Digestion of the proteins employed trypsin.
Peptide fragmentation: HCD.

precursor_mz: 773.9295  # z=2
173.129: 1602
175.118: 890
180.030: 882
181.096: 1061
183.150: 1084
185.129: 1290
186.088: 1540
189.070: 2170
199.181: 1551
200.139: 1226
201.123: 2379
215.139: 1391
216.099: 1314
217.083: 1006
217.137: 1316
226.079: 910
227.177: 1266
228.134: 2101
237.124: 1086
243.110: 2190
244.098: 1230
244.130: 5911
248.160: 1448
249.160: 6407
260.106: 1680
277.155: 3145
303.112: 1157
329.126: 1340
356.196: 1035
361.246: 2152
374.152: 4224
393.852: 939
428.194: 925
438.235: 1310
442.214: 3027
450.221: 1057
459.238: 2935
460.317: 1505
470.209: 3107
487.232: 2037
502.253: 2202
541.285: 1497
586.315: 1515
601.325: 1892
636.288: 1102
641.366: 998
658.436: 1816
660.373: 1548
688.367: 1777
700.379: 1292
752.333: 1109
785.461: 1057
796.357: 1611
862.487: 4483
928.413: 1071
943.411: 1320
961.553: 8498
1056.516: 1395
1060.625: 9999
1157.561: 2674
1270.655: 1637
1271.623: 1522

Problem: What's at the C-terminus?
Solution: Residue: lysine (K).

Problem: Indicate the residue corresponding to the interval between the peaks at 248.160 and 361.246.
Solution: For a gap of 113.086, the match is leucine or isoleucine (L/I), with residue mass 113.084.

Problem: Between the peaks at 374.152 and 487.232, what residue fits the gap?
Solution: The peaks are 113.080 apart, matching leucine or isoleucine (L/I) with residue mass 113.084.

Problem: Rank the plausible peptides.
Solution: {"MGANIVVSSLDVITK": "99%"}

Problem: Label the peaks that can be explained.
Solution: 189.070 b2, 243.110 GAN internal, 248.160 y2, 260.106 b3, 356.196 GANI internal, 361.246 y3, 374.152 b4, 459.238 a5, 460.317 y4, 470.209 b5-NH3, 487.232 b5, 862.487 y8, 961.553 y9, 1060.625 y10